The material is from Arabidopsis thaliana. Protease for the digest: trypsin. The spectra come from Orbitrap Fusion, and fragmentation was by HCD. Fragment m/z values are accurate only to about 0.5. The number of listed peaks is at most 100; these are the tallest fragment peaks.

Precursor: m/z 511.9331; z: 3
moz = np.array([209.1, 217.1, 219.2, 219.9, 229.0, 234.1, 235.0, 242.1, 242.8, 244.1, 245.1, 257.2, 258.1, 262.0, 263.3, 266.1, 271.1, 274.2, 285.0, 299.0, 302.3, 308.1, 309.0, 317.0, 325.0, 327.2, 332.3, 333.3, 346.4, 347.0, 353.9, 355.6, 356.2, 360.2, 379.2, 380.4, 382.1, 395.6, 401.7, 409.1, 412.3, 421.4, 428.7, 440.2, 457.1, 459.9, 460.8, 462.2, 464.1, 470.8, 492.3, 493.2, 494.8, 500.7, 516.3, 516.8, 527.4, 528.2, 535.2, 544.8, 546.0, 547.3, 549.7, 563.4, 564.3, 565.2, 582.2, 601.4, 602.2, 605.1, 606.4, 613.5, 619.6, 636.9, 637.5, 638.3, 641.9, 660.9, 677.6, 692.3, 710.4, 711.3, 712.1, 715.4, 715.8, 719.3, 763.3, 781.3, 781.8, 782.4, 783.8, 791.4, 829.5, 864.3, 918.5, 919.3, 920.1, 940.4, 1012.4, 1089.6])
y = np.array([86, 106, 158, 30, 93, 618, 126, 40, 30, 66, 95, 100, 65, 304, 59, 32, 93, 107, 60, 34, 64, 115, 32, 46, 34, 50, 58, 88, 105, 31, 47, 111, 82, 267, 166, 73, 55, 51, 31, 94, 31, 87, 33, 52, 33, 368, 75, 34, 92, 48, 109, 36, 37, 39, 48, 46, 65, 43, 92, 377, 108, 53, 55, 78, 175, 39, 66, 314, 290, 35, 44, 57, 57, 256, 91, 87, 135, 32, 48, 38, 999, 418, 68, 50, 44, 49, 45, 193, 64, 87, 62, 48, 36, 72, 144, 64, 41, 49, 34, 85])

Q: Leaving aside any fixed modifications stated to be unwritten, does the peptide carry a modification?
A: No modifications to list.

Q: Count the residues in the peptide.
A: The peptide is 14 residues long.

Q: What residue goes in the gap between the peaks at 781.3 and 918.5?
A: That is a gap of 137.2, so it matches histidine (H) (residue mass 137.1).

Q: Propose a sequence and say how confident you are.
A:
1) NFALGLHAPGFFDK (99%)

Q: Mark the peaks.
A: 710.4 is y6 or y13++, 234.1 is a2, 544.8 is y10++, 459.9 is y8++, 601.4 is y11++, 262.0 is y2 or b2, 636.9 is y12++ or b12++, 781.3 is y7, 918.5 is y8, 355.6 is y6++, 245.1 is b2-NH3 or y2-NH3, 409.1 is y3, 563.4 is b11++, 516.3 is y9++, 692.3 is y6-H2O

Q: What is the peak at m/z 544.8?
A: At m/z 544.8 the ion is y10++, which denotes the last 10 residues (GLHAPGFFDK), charge 2+.

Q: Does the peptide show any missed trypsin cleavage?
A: There are none.

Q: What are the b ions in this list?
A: b11.

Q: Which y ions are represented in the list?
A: y3, y6, y7, y8, y9, y10 and y11.